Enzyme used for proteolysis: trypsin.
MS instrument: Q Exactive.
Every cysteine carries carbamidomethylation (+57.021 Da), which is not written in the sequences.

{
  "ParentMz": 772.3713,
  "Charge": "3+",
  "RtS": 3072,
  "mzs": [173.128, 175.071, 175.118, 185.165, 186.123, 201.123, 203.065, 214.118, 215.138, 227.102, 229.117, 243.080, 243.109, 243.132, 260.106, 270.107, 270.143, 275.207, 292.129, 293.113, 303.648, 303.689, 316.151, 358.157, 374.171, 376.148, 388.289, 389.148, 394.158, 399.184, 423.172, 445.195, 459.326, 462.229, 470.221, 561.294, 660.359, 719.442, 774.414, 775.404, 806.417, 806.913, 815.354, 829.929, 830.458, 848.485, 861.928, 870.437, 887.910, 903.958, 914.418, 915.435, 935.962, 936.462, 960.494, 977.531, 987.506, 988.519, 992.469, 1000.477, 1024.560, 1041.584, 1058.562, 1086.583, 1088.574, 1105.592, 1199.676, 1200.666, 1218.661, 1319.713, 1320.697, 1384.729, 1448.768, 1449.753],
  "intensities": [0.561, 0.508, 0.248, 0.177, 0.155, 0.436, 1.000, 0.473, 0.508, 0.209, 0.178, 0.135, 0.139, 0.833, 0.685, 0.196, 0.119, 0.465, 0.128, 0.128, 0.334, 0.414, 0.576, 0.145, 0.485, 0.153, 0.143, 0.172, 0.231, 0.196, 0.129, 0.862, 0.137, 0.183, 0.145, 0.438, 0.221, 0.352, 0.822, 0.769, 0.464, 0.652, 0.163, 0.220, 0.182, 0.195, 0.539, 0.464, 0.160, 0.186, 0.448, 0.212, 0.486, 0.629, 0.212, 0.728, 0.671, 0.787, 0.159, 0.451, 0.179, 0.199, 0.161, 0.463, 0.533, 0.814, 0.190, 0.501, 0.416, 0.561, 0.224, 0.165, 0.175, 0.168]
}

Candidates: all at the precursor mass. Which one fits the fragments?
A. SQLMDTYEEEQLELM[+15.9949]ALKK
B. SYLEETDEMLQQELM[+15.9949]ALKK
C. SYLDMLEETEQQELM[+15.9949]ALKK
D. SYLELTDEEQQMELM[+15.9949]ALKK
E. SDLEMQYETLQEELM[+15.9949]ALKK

E: SDLEMQYETLQEELM[+15.9949]ALKK.

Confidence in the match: 0.90
Peaks accounted for: a2 at 175.071, int DL-CO at 201.123, b2 at 203.065, int TL at 215.138, int DL at 229.117, int LE at 243.132, int MQ at 260.106, y2 at 275.207, int QY at 292.129, int YE at 293.113, y5++ at 303.689, b3 at 316.151, int DLE at 358.157, int LEM at 374.171, int YET-H2O at 376.148, y3 at 388.289, int EMQ at 389.148, int YET at 394.158, b4 at 445.195, y4 at 459.326, y11++ at 660.359, y6 at 719.442, y13-CH4SO++ at 774.414, y13++ at 806.417, y13++ isotope at 806.913, y7 at 848.485, y14-NH3++ at 861.928, y14++ at 870.437, y15-CH4SO++ at 903.958, y15++ at 935.962, y15++ isotope at 936.462, y8-NH3 at 960.494, y8 at 977.531, y16++ at 1000.477, y9-CH4SO at 1041.584, y9-NH3 at 1088.574, y9 at 1105.592, y10-H2O at 1200.666, y10 at 1218.661, y11 at 1319.713, y12 at 1448.768